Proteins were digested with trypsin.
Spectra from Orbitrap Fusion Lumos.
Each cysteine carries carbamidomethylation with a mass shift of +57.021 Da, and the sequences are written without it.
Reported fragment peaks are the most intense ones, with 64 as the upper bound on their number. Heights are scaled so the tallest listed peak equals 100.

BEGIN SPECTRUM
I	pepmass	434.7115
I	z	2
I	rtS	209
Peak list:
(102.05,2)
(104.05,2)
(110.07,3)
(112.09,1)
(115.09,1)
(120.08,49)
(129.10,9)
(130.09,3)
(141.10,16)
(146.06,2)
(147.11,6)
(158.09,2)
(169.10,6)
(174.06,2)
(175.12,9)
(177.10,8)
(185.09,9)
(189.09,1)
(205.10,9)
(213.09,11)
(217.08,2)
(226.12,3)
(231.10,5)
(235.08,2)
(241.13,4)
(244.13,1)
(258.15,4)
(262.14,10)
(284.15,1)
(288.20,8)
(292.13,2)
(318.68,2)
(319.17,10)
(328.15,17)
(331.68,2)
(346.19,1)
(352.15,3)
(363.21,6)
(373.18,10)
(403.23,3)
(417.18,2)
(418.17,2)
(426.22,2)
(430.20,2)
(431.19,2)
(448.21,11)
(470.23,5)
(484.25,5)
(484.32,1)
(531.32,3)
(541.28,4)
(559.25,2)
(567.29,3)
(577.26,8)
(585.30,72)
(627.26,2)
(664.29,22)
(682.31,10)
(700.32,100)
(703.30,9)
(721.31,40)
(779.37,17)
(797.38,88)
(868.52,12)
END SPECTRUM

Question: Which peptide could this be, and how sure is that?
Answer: APDTRPPD - secure, 99%

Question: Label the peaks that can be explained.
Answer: y6 = 700.32, y7 = 797.38, y5 = 585.30, y7-H2O = 779.37, y3 = 328.15, a2 = 141.10, y2-H2O = 213.09, int. DTR = 373.18, y6-H2O = 682.31, b2 = 169.10, y4 = 484.25, y2 = 231.10, int. PDTR = 470.23, int. TR = 258.15, y5-H2O = 567.29, int. DT = 217.08, imm(R-NH3) = 112.09, int. DT-CO = 189.09, y5-H2O++ = 284.15

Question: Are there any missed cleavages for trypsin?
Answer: No site was missed.

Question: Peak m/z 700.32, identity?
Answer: m/z 700.32 is y6: the last 6 residues (DTRPPD), charge 1+.

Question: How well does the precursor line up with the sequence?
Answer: The error is -0.2 ppm relative to the theoretical m/z of 434.7116.

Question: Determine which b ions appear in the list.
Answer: b2.